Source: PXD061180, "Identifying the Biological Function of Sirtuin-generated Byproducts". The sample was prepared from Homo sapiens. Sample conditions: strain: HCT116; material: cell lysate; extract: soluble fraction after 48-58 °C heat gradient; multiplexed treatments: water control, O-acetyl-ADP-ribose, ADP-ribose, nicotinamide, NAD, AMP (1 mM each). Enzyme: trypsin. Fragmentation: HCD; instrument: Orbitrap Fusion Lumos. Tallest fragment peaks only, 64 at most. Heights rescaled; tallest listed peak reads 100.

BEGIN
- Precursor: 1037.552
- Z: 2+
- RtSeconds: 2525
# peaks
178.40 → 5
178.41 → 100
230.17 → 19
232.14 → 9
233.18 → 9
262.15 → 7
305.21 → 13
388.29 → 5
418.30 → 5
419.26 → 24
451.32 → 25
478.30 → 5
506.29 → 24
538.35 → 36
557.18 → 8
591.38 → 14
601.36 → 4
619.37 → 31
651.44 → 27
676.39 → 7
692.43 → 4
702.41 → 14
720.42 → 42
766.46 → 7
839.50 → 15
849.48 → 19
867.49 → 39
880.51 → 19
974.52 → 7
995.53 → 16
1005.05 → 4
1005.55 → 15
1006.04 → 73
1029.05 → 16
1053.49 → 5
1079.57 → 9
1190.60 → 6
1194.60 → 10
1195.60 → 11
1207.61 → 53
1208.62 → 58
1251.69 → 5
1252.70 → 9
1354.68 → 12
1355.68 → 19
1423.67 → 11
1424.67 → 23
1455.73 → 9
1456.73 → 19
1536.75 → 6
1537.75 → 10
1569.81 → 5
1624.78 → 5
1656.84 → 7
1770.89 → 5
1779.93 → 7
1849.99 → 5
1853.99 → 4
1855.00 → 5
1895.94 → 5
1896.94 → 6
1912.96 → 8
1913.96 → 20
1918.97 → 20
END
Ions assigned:
y1 +K[+304.2071] 451.32
y2 +S 538.35
y3 +I 651.44
y4 +D 766.46
y5 +N 880.51
y6 +D 995.53
y8 +PD 1207.61
y9 +F 1354.68
y10 +T 1455.73
b1 +[+304.2071]-N 419.26
b2 +S 506.29
b3 +L 619.37
b4 +T 720.42
b5 +F 867.49
b7 +PD 1079.57
b8 +D 1194.60
b10 +ND 1423.67
b11 +I 1536.75
b3-18 601.36
b4-18 702.41
b5-18 849.48
a2 478.30
a3 591.38
a4 692.43
a5 839.50
p-17(2+) 1029.05
internal PDDND 557.18
tag ion 305.21
b8 isotope 1195.60
y8 isotope 1208.62
y9 isotope 1355.68
b11 isotope 1537.75
Suggested sequence: [+304.2071]-NSLTFPDDNDISK[+304.2071]
Probability correct: 0.99
Theoretical neutral mass: 2073.0875 Da; Explained intensity: 58%; Backbone bonds with an ion: 11 of 12; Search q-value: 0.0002; Source protein: Rho-associated protein kinase 1 (ROCK1, Q13464); Location: 295-307; Protein's organism: Homo sapiens; Neutral mass: 2073.089 Da